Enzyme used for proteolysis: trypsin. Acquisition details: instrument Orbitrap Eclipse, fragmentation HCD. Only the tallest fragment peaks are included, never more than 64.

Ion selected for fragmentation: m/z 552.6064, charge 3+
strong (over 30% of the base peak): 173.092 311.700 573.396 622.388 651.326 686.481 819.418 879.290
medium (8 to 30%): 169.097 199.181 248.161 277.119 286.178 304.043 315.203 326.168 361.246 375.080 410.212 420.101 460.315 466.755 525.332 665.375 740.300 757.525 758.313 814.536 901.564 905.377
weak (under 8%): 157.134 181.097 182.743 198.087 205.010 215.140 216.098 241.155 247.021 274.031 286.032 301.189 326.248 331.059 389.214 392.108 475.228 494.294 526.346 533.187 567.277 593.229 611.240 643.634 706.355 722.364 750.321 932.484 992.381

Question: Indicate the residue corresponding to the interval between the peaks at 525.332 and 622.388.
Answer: A difference of 97.056 is observed; it matches proline (P), residue mass 97.053.

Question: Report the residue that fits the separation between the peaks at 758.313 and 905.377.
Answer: The gap is 147.064, which matches phenylalanine (F), residue mass 147.068.

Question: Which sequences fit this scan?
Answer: EHQDTFFEPPLPAK
Confidence: 99%

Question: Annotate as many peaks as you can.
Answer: 198.087 [b3 2+]; 311.700 [y6 2+]; 315.203 [y3]; 525.332 [y5]; 593.229 [b5-H2O]; 611.240 [b5]; 622.388 [y6]; 740.300 [b6-H2O]; 758.313 [b6]; 905.377 [b7]

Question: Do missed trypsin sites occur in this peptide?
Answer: There are none.